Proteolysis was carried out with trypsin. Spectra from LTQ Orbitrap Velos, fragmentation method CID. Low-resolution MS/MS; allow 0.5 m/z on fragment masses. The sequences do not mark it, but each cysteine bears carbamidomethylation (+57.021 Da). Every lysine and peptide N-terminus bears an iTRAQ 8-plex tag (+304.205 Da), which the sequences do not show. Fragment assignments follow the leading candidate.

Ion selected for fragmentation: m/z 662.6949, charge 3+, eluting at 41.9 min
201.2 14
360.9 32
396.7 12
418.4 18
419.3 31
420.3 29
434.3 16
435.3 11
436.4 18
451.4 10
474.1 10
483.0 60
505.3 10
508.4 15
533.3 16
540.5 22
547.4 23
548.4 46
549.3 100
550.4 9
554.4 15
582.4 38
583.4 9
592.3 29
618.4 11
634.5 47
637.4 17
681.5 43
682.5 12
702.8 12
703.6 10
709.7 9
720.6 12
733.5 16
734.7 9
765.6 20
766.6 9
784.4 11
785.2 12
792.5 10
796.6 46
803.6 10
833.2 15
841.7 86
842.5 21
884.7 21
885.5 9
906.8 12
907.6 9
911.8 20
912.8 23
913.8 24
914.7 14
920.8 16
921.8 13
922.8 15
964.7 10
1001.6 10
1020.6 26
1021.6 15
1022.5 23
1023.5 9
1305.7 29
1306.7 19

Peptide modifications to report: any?
The answer is no.

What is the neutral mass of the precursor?
Applying (m/z − 1.00728) × 3 yields 1985.063 Da.

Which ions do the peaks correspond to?
360.9 (y6+++ or y3++), 418.4 (y4++), 419.3 (b1), 483.0 (y5++), 540.5 (y6++), 554.4 (a2), 582.4 (b2), 583.4 (b2 isotope), 681.5 (b3), 682.5 (b3 isotope), 702.8 (y9++), 720.6 (y3), 784.4 (y10++), 906.8 (b10++), 964.7 (y5), 1022.5 (b6), 1023.5 (b6 isotope), 1305.7 (y8), 1306.7 (y8 isotope)

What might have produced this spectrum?
NYVPEDEDLKR (very high, 99%)

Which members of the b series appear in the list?
b1, b2, b3, b6 and b10.

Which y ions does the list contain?
y3, y4, y5, y6, y8, y9 and y10.

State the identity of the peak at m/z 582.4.
The peak at m/z 582.4 is assigned to b2, which represents the first 2 residues (NY), charge 1+.